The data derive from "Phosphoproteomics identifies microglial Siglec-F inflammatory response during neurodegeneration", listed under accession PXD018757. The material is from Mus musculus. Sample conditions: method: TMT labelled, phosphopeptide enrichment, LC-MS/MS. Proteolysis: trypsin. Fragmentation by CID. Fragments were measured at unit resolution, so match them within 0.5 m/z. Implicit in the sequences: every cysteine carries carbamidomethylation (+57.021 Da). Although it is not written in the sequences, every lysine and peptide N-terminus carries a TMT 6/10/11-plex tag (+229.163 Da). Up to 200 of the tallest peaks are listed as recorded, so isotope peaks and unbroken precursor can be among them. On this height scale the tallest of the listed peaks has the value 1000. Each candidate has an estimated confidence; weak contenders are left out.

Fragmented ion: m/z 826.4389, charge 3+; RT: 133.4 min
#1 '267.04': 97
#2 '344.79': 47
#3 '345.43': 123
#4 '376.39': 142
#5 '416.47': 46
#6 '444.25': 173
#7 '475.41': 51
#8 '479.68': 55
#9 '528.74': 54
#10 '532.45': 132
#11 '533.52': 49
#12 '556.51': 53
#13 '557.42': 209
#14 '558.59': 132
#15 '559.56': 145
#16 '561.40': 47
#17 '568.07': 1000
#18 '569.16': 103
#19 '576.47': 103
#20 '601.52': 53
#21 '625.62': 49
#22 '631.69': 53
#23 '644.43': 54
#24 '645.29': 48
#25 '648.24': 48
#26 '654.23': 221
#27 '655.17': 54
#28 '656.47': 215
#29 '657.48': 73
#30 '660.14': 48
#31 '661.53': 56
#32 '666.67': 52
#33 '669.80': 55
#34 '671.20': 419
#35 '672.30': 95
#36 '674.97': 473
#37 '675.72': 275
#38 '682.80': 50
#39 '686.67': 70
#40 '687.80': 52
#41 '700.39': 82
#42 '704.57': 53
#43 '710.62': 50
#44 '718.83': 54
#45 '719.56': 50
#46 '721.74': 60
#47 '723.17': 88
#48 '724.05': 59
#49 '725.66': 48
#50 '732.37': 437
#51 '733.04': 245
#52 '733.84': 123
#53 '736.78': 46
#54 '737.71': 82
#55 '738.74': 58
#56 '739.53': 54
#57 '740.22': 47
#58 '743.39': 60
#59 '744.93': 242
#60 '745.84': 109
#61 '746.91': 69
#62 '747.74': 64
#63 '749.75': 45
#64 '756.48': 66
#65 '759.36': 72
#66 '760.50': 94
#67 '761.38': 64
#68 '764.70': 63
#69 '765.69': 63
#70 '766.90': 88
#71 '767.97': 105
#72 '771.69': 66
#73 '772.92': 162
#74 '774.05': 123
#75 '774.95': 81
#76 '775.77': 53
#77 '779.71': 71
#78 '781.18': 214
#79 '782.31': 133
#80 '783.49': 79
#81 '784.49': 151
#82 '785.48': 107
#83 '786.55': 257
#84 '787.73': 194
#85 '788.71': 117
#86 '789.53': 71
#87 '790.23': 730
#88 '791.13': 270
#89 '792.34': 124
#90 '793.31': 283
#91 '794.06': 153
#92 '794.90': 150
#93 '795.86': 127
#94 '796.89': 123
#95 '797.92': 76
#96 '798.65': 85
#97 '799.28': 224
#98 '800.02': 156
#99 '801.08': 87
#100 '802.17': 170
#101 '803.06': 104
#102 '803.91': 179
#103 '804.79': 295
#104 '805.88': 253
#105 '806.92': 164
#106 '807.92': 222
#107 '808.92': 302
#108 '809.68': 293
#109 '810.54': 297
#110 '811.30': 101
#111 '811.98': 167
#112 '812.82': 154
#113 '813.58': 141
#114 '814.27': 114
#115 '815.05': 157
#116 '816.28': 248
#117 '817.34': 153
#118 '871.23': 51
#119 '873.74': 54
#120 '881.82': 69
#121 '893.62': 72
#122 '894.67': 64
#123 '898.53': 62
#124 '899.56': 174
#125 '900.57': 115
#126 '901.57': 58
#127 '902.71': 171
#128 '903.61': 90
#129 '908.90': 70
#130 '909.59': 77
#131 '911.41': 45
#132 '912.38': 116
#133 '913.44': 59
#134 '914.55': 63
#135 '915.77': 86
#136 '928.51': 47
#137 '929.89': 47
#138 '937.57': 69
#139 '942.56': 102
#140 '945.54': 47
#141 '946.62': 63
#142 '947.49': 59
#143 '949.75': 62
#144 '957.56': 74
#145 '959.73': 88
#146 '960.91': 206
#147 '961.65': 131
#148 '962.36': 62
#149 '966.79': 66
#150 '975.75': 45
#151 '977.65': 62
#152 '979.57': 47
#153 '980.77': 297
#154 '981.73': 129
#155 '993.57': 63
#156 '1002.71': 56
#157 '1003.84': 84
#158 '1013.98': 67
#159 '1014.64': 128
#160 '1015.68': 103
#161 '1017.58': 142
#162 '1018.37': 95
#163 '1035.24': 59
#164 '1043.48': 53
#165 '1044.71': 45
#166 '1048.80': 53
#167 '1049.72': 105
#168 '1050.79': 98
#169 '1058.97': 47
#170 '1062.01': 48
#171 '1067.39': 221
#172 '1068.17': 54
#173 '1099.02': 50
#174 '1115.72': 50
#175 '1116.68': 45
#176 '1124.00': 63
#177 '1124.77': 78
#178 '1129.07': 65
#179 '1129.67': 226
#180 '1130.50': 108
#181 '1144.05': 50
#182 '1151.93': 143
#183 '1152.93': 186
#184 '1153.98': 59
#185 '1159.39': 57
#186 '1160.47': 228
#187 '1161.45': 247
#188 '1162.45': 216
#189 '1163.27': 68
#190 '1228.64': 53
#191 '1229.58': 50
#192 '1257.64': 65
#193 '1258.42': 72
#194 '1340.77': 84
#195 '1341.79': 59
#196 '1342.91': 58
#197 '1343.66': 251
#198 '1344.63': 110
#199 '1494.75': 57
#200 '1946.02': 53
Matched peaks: 532.45 (y2); 661.53 (y3); 760.50 (y4); 568.07 (y7²⁺); 674.97 (y9²⁺); 732.37 (y10²⁺); 790.23 (y11²⁺); 911.41 (y13²⁺); 960.91 (y14²⁺); 1017.58 (y15²⁺); 1067.39 (y16²⁺); 444.25 (b2); 557.42 (b3); 656.47 (b4); 784.49 (b5); 899.56 (b6); 1014.64 (b7); 1129.67 (b8); 1228.64 (b9); 1343.66 (b10); 1946.02 (b15); 533.52 (y2 isotope); 657.48 (b4 isotope); 900.57 (b6 isotope); 1015.68 (b7 isotope); 1130.50 (b8 isotope); 1229.58 (b9 isotope); 1344.63 (b10 isotope)
Best candidate: DVIVQDDDVDCTLVEKR
Estimated probability: 99%
Calculated monoisotopic mass: 2476.2885 Da; Precursor error: +2.6 ppm; Bond coverage: 13 of 16; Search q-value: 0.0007; Source protein: Protein kinase C gamma type (Prkcg, P63318); Protein positions: 385-401; Species: Mus musculus; Stretches of unproven order: C11-L13, K16-R17